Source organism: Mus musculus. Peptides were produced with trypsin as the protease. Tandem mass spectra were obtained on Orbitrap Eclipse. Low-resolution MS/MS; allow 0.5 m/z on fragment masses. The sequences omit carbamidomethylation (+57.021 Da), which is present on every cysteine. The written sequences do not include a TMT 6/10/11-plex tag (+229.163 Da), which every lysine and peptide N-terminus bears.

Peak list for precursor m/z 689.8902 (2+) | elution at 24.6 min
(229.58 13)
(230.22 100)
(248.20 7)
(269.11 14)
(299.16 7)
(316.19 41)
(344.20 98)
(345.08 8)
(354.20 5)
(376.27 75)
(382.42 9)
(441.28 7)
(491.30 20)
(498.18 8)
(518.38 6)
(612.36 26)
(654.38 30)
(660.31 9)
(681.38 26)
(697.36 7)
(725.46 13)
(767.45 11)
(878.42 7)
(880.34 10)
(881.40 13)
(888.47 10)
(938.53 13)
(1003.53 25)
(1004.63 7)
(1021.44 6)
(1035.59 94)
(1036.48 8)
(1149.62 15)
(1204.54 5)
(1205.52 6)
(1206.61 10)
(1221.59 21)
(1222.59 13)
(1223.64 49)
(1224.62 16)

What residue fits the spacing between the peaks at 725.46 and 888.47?
The interval measures 163.01 and matches tyrosine (Y), residue mass 163.06.

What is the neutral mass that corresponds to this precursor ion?
The value is 1377.766 Da, the product of (m/z − 1.00728) and 2.

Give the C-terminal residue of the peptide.
That is lysine (K).

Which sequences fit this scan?
NPGNLYDK, confident

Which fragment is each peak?
* 344.20 = b1
* 1035.59 = y7
* 376.27 = y1
* 316.19 = a1
* 654.38 = y3
* 612.36 = b4
* 1003.53 = b7
* 491.30 = y2
* 725.46 = b5
* 938.53 = y6
* 881.40 = y5
* 767.45 = y4
* 888.47 = b6
* 498.18 = b3
* 1036.48 = y7 13C
* 441.28 = b2
* 697.36 = a5
* 1004.63 = b7 13C
* 518.38 = y7^2

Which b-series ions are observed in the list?
b1, b2, b3, b4, b5, b6 and b7.

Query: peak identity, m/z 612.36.
The peak at m/z 612.36 is the ion b4, which here means the first 4 residues (NPGN), charge 1+.